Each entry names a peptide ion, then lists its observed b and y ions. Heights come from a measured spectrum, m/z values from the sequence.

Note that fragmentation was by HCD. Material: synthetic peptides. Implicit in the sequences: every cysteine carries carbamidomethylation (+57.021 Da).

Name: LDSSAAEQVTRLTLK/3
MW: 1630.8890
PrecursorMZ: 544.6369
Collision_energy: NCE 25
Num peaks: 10
147.113 2 y1
229.118 23 b2
260.197 1 y2
316.150 2 b3
479.806 1 y8^2+
579.846 12 y10^2+
615.364 19 y11^2+
658.880 16 y12^2+
702.396 100 y13^2+
759.910 55 y14^2+

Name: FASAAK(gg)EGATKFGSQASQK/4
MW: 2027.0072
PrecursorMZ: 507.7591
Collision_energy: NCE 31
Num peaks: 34
147.113 22 y1
219.113 58 b2
275.171 5 y2
306.145 9 b3
353.180 3 y7^2+
362.203 12 y3
377.182 5 b4
426.714 6 y8^2+
433.241 16 y4
448.219 9 b5
490.762 13 y9^2+
527.606 16 y14^3+
541.285 19 y10^2+
551.285 37 y15^3+
561.299 5 y5
574.964 16 y16^3+
576.804 12 y11^2+
603.974 44 y17^3+
605.315 100 y12^2+
627.654 16 y18^3+
627.974 14 b18^3+
648.331 11 y6
669.836 76 y13^2+
690.357 4 b6
690.849 4 b13^2+
705.353 42 y7
734.365 4 b14^2+
790.905 35 y14^2+
798.394 3 b15^2+
826.424 45 y15^2+
852.421 48 y8
861.942 17 y16^2+
905.458 4 y17^2+
980.516 6 y9

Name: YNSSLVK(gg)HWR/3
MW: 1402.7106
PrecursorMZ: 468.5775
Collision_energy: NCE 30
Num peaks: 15
175.119 17 y1
249.632 2 y3^2+
278.114 18 b2
361.198 31 y2
370.701 11 y4^2+
420.235 18 y5^2+
476.777 25 y6^2+
498.257 42 y3
520.293 32 y7^2+
563.809 100 y8^2+
620.831 61 y9^2+
740.395 49 y4
839.464 32 y5
952.548 11 y6
1039.580 6 y7

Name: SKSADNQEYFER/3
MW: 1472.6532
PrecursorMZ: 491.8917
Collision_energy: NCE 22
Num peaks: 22
175.119 7 y1
216.134 15 b2
226.119 5 y3^2+
302.140 12 b6^2+
304.162 16 y2
307.650 16 y4^2+
366.170 22 b7^2+
374.203 6 b4
430.691 21 b8^2+
436.201 4 y6^2+
451.230 68 y3
489.230 15 b5
493.222 3 y7^2+
512.223 2 b9^2+
586.254 5 y9^2+
603.273 10 b6
614.293 100 y4
629.770 2 y10^2+
731.332 13 b7
743.336 35 y5
860.374 11 b8
871.394 1 y6

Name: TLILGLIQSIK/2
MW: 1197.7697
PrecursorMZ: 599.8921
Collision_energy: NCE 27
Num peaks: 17
147.113 4 y1
215.139 81 b2
260.197 2 y2
328.223 50 b3
347.229 7 y3
436.284 3 y8^2+
441.307 7 b4
475.287 7 y4
492.826 10 y9^2+
498.329 4 b5
588.372 13 y5
611.413 3 b6
701.456 9 y6
724.497 2 b7
758.477 100 y7
871.561 89 y8
984.645 63 y9

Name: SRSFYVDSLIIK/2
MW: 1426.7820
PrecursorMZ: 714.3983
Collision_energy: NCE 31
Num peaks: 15
147.113 48 y1
260.197 71 y2
373.281 10 y3
471.719 19 b8^2+
528.261 10 b9^2+
573.397 24 y5
584.803 5 b10^2+
641.304 5 b5
740.373 10 b6
855.400 43 b7
942.432 38 b8
1055.516 95 b9
1168.600 100 b10
1184.656 5 y10
1281.684 33 b11

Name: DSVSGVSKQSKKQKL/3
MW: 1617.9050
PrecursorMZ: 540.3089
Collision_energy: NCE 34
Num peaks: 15
203.066 13 b2
260.197 6 y2
302.135 3 b3
388.255 2 y3
389.167 2 b4
494.319 2 y8^2+
516.350 3 y4
537.835 10 y9^2+
615.880 25 y11^2+
659.396 100 y12^2+
708.930 22 y13^2+
731.477 3 y6
752.446 2 y14^2+
859.536 3 y7
1074.663 2 y9

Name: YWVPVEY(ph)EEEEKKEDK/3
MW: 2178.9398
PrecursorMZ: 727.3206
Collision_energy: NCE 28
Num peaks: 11
147.113 3 y1
262.140 3 y2
350.150 50 b2
391.182 1 y3
449.218 5 b3
519.277 2 y4
647.372 2 y5
768.311 6 y11^2+
866.372 100 y13^2+
915.906 28 y14^2+
1406.572 2 y10

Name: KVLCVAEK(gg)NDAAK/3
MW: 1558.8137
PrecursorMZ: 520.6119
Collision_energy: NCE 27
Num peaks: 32
147.113 42 y1
218.150 20 y2
228.171 10 b2
251.146 8 b4^2+
289.187 28 y3
300.681 9 b5^2+
336.199 8 b6^2+
341.255 15 b3
380.701 30 y6^2+
400.720 1 b7^2+
404.214 19 y4
445.222 23 y7^2+
480.741 43 y8^2+
501.285 100 b4
518.257 75 y5
521.789 12 b8^2+
530.275 12 y9^2+
578.811 2 b9^2+
600.354 66 b5
610.290 30 y10^2+
636.324 10 b10^2+
666.832 39 y11^2+
671.391 32 b6
671.843 7 b11^2+
707.361 9 b12^2+
716.367 24 y12^2+
760.395 43 y6
800.433 19 b7
889.437 50 y7
960.474 33 y8
1059.543 10 y9
1219.574 3 y10

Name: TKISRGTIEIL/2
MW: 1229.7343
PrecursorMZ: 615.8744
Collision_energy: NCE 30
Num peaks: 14
132.102 13 y1
230.150 20 b2
245.186 25 y2
343.234 6 b3
374.229 3 y3
429.264 5 b8^2+
493.785 100 b9^2+
550.327 82 b10^2+
565.351 3 y10^2+
857.520 13 b8
888.515 14 y8
986.563 68 b9
1001.599 38 y9
1099.647 13 b10